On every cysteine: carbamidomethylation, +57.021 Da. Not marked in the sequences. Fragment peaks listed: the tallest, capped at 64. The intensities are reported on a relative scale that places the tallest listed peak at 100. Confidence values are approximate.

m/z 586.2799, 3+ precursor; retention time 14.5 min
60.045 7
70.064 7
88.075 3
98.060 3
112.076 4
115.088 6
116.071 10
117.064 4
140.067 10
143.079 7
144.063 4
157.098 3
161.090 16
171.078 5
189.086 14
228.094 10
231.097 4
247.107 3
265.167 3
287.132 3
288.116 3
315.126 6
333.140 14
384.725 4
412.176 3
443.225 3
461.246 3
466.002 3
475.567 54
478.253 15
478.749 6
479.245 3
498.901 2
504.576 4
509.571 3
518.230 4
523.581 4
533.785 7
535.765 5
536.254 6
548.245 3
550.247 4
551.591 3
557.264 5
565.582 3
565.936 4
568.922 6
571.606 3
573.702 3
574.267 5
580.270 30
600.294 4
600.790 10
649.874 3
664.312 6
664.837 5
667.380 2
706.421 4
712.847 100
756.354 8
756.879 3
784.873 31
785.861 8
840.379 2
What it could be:
* STGSPQQDAPGRPSSQ(deam)R (confidence 0.80)
* STGSPQQ(deam)DAPGRPSSQR (confidence 0.10)
Positional isomers that this scan does not fully resolve.
Neutral mass: 1755.818 Da
Assigned peaks (best match):
  60.045 a1
  70.064 imm. P
  161.090 a2
  171.078 b2-H2O
  189.086 b2
  228.094 b3-H2O
  287.132 y2-NH3
  315.126 b4-H2O
  333.140 b4
  412.176 b5-H2O
  443.225 y8²⁺
  478.749 y9²⁺
  504.576 y14³⁺
  523.581 y15³⁺
  536.254 y10²⁺
  557.264 y5-H2O
  580.270 precursor-H2O³⁺
  600.294 y11²⁺
  664.312 y12²⁺
  712.847 y13²⁺
  756.354 y14²⁺
  784.873 y15²⁺

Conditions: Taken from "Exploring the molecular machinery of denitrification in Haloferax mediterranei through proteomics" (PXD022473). The analysed material came from Haloferax mediterranei ATCC 33500. Sample conditions: strain: R-4 (ATCC 33500); material: membrane fraction (detergent micelles); genotype: wild type; treatment: anaerobic with 50 mM nitrate (denitrifying); time: 6 days anaerobic incubation; medium: 20% salt water with 0.5% yeast extract; extract: Triton X-100 solubilised membrane proteins; method: reversed-phase peptide LC, positive ESI QTOF, Auto MS/MS. enzyme=trypsin. Frag. method: CID.